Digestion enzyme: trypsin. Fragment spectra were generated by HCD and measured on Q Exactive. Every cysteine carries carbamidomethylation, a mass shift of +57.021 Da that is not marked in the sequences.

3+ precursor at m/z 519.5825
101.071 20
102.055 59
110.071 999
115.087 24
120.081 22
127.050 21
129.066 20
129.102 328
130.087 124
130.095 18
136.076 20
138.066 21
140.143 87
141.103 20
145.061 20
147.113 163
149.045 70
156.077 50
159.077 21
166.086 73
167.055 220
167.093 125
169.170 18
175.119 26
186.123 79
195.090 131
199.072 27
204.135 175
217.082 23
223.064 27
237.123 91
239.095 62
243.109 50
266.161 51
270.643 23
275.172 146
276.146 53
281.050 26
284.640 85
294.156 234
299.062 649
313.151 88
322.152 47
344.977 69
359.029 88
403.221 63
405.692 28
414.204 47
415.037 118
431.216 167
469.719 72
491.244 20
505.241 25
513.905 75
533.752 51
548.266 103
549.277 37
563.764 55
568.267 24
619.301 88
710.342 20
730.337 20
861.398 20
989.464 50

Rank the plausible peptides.
#1 HGVHHGANQAGSEAGK (99%)

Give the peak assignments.
110.071 = imm(H), 129.102 = y1-H2O, 294.156 = b3, 204.135 = y2, 431.216 = b4, 147.113 = y1, 275.172 = y3, 195.090 = b2, 167.093 = a2, 130.087 = y1-NH3, 548.266 = y6, 237.123 = y5-H2O++, 313.151 = b6++, 619.301 = y7, 284.640 = b5++, 186.123 = y2-H2O, 513.905 = p-NH3+++, 469.719 = b9++, 403.221 = a4, 102.055 = imm(E), 563.764 = y12++, 276.146 = b3-H2O, 266.161 = a3, 533.752 = b11++, 243.109 = internal-NQ, 989.464 = y11, 405.692 = b8++, 199.072 = internal-SE-H2O, 505.241 = b10++, 568.267 = b5, 217.082 = internal-SE, 127.050 = internal-GS-H2O, 710.342 = y15++, 730.337 = y8-NH3, 101.071 = imm(Q), 145.061 = internal-GS, 491.244 = y5, 861.398 = y9, 129.066 = internal-GA

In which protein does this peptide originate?
Suprabasin (SBSN, Q6UWP8), residues 136 to 151.